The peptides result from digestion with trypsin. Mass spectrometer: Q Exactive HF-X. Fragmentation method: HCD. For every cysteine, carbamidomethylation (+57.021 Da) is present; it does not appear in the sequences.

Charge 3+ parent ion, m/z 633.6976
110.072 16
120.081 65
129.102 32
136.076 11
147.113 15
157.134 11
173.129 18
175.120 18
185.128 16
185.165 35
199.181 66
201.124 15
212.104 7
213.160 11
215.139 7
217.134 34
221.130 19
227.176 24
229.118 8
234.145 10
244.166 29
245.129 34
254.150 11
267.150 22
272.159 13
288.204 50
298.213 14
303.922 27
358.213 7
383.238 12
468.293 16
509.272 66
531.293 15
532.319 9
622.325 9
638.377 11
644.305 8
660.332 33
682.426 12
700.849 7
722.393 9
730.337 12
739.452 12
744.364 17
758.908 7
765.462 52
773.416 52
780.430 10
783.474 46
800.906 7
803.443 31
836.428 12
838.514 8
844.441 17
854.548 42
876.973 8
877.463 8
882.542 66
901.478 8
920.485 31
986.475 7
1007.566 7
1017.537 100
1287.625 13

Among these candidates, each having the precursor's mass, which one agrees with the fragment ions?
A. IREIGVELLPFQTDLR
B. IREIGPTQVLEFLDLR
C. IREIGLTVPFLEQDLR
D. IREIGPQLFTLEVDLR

The answer is C.

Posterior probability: 0.99
Peak labels:
mz,ion
175.120,y1
288.204,y2
531.293,y4
660.332,y5
773.416,y6
920.485,y7
1017.537,y8
509.272,y8²⁺
682.426,b6
783.474,b7
882.542,b8
765.462,b7-H2O
383.238,b7-H2O²⁺
854.548,a8
173.129,int TV-CO
201.124,int TV
215.139,int LT
217.134,int PF-CO
229.118,int DL
245.129,int PF
254.150,int GLT-H2O
272.159,int GLT
358.213,int PFL
730.337,int PFLEQD
120.081,imm. F